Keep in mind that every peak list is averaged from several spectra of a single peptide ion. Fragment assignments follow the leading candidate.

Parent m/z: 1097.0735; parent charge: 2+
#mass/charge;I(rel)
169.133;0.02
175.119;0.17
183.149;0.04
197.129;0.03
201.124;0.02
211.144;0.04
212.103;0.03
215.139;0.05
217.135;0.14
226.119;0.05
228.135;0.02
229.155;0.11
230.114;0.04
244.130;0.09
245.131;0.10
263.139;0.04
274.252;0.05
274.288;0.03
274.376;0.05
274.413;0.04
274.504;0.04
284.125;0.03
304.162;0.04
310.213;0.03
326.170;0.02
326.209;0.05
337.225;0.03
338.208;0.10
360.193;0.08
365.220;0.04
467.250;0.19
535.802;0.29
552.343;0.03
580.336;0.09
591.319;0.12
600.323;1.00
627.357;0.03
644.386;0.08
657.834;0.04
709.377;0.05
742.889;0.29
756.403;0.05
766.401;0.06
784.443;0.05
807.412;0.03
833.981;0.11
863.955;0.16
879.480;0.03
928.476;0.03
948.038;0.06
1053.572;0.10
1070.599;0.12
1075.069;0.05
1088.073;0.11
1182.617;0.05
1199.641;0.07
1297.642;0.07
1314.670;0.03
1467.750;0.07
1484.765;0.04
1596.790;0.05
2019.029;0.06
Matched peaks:
mz,ion
175.119,y1
304.162,y2
644.386,y5
1070.599,y9
535.802,y9 2+
1199.641,y10
600.323,y10 2+
1314.670,y11
657.834,y11 2+
1484.765,y13
742.889,y13 2+
807.412,y14 2+
863.955,y15 2+
928.476,y16 2+
338.208,b3
467.250,b4
580.336,b5
709.377,b6
766.401,b7
879.480,b8
2019.029,b18
627.357,y5-NH3
756.403,y6-NH3
1053.572,y9-NH3
1182.617,y10-NH3
591.319,y10-H2O 2+
1297.642,y11-NH3
1467.750,y13-NH3
1596.790,y14-NH3
197.129,a2
310.213,a3
552.343,a5
1088.073,precursor-H2O 2+
201.124,int(TV)
Matches:
* E(-18.01)LLEIEGLDEPTVEALRER | 0.99
Modified residues: cyclisation to pyroglutamate on E1
Intensity explained: 71%
Protein: Transcription termination/antitermination protein NusA (nusA, P0AFF6)
Position in protein: 391-409

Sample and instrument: The sample analysed here came from Escherichia coli. Ion dissociation was performed by HCD.